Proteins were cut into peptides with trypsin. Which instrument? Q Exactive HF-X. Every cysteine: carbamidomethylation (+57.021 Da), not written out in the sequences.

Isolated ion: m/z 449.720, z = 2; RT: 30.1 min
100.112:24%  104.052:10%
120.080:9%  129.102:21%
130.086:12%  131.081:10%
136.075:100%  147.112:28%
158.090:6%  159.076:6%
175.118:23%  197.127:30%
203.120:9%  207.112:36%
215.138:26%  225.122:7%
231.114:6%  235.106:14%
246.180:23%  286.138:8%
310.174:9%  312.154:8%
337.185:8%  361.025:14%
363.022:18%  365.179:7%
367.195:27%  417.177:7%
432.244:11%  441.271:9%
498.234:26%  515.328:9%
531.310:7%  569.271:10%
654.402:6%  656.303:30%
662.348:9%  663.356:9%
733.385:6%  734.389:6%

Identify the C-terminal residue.
Residue: lysine (K).

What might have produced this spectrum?
ELSAMGYK (prob. 99%)

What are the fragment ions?
imm(M)	104.05
y1-H2O	129.10
y1-NH3	130.09
internal SA-CO	131.08
imm(Y)	136.08
y1	147.11
internal SA	159.08
a2	215.14
b2-H2O	225.12
y2	310.17
b3-H2O	312.15
y3	367.20
y4	498.23
y5	569.27
y6	656.30
Another precursor seems to contribute: YAMVADVK/2 at m/z 448.73, with b2 235.11, y2 246.18, y4 432.24, y5 531.31, y6 662.35, y7 733.39